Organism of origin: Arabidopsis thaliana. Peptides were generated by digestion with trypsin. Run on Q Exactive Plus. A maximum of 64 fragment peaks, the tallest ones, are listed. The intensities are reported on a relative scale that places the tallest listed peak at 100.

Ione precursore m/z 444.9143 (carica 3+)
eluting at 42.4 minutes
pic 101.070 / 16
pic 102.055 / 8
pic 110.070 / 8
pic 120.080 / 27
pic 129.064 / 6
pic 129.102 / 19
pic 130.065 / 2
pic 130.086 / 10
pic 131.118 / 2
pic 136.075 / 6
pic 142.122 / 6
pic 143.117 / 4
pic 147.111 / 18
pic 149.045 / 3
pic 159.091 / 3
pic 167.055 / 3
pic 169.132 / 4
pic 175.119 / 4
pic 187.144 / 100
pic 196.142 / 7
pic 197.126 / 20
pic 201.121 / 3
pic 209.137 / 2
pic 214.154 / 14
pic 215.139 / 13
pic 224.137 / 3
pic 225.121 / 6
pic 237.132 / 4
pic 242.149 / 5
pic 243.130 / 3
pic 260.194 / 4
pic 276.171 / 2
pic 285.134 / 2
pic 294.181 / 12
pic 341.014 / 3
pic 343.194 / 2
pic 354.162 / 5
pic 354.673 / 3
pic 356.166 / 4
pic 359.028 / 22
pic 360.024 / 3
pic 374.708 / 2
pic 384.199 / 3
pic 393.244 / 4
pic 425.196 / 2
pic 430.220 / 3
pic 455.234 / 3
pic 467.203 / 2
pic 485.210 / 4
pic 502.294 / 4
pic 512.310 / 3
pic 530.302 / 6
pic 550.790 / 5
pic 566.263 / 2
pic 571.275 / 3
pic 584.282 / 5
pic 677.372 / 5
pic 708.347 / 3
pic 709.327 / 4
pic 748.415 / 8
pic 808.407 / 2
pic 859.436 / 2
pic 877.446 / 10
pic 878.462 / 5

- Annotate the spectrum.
  147.111  y1
294.181  y2
393.244  y3
197.126  y3++
530.302  y4
677.372  y5
748.415  y6
374.708  y6++
877.446  y7
215.139  b2
343.194  b3
129.102  y1-H2O
130.086  y1-NH3
859.436  y7-H2O
430.220  y7-H2O++
550.790  y9-H2O++
187.144  a2
209.137  int HV-CO
214.154  int IQ-CO
225.121  int IE-H2O
237.132  int HV
242.149  int IQ
243.130  int IE
285.134  int FH
356.166  int AFH
384.199  int FHV
455.234  int AFHV
485.210  int EAFH
101.070  imm(Q)
102.055  imm(E)
110.070  imm(H)
120.080  imm(F)

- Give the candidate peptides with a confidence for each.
    TIQIEAFHVFK 99%

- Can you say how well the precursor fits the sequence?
  By calculation the m/z is 444.9152, which means an error of -2.0 ppm.

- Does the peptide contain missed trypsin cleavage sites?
  No site was missed.